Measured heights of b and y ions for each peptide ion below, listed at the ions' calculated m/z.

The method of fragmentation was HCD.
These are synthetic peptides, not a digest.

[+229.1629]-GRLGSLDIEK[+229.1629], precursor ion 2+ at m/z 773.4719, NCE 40
1. 928.5413(100) "b7"
2. 376.2757(97) "y1"
3. 618.4024(44) "y3"
4. 505.3183(20) "y2"
5. 443.2928(19) "b2"
6. 1170.6680(16) "b9"
7. 464.7743(13) "b7++"
8. 990.5669(12) "y7"
9. 1103.6510(11) "y8"
10. 733.4293(10) "y4"
11. 287.1917(8) "b1"
12. 1041.6254(6) "b8"
13. 813.5144(5) "b6"

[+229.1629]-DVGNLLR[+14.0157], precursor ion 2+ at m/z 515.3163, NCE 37
1. 189.1346(100) "y1"
2. 615.3300(88) "b4"
3. 728.4140(69) "b5"
4. 685.4355(45) "y6"
5. 345.1971(33) "b1"
6. 841.4981(23) "b6"
7. 501.2870(13) "b3"
8. 444.2656(12) "b2"
9. 586.3671(11) "y5"
10. 302.2187(4) "y2"
11. 415.3027(3) "y3"
12. 529.3456(2) "y4"

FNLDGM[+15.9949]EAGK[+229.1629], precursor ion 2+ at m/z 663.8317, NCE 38
1. 433.2972(100) "y2"
2. 262.1186(89) "b2"
3. 504.3343(88) "y3"
4. 633.3769(56) "y4"
5. 376.2757(29) "y1"
6. 837.4338(15) "y6"
7. 952.4607(14) "y7"
8. 375.2027(5) "b3"
9. 780.4123(4) "y5"
10. 390.7098(2) "y5++"
11. 490.2296(2) "b4"
12. 1065.5448(2) "y8"

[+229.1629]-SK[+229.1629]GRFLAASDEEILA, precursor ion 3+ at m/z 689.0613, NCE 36
1. 875.4804(100) "b12++"
2. 746.4378(28) "b10++"
3. 810.9591(26) "b11++"
4. 203.1390(18) "y2"
5. 932.0225(11) "b13++"
6. 874.9908(8) "y14++"
7. 688.9244(3) "b9++"
8. 609.8898(2) "b7++"
9. 645.4083(2) "b8++"
10. 444.2950(1) "b4++"

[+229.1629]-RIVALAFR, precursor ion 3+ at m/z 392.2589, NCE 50
1. 175.1190(100) "y1"
2. 193.6393(75) "b1++"
3. 386.2713(29) "b1"
4. 393.2245(24) "y3"
5. 299.7155(20) "b3++"
6. 598.4238(18) "b3"
7. 250.1813(15) "b2++"
8. 322.1874(15) "y2"
9. 669.4609(14) "b4"
10. 335.2341(13) "b4++"
11. 577.3456(12) "y5"
12. 506.3085(10) "y4"
13. 499.3554(8) "b2"
14. 676.4141(5) "y6"
15. 391.7761(2) "b5++"
16. 782.5450(2) "b5"
17. 789.4981(2) "y7"
18. 289.1765(1) "y5++"

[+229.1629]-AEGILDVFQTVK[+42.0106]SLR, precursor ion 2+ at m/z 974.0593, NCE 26
1. 828.4664(100) "b6"
2. 1119.6521(88) "y9"
3. 430.2499(57) "b2"
4. 600.3555(49) "b4"
5. 713.4395(42) "b5"
6. 1020.5837(39) "y8"
7. 927.5349(36) "b7"
8. 1347.7631(36) "y11"
9. 175.1190(32) "y1"
10. 1234.6790(31) "y10"
11. 301.2073(29) "b1"
12. 1517.8687(27) "y13"
13. 1202.6619(17) "b9"
14. 873.5153(15) "y7"
15. 375.2350(14) "y3"
16. 487.2714(14) "b3"
17. 1074.6033(14) "b8"
18. 1402.7780(13) "b11"
19. 545.3406(11) "y4"
20. 644.4090(10) "y5"
21. 745.4567(10) "y6"
22. 1646.9113(9) "y14"

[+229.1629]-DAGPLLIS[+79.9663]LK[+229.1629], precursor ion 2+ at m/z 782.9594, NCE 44
1. 376.2757(100) "y1"
2. 345.1971(95) "b1"
3. 683.3926(63) "b5"
4. 473.2557(61) "b3"
5. 416.2343(44) "b2"
6. 796.4766(34) "b6"
7. 570.3085(28) "b4"
8. 489.3598(23) "y2"
9. 909.5607(5) "b7"

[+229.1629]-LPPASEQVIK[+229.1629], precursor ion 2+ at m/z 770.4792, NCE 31
1. 599.3557(100) "y9++"
2. 343.2543(48) "b1"
3. 1197.7041(47) "y9"
4. 376.2757(7) "y1"
5. 1100.6512(6) "y8"
6. 489.3598(4) "y2"
7. 440.3070(3) "b2"
8. 550.8293(3) "y8++"
9. 1164.6826(3) "b9"
10. 588.4282(2) "y3"
11. 932.5614(2) "y6"
12. 1003.5985(2) "y7"
13. 1051.5985(2) "b8"
14. 608.3969(1) "b4"
15. 824.4716(1) "b6"
16. 845.5294(1) "y5"
17. 952.5301(1) "b7"

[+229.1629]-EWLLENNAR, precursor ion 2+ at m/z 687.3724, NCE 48
1. 359.2128(100) "b1"
2. 175.1190(71) "y1"
3. 545.2921(60) "b2"
4. 658.3762(38) "b3"
5. 246.1561(18) "y2"
6. 474.2419(16) "y4"
7. 771.4603(10) "b4"
8. 716.3686(5) "y6"
9. 603.2845(4) "y5"
10. 1015.5320(3) "y8"
11. 829.4526(2) "y7"
12. 900.5028(2) "b5"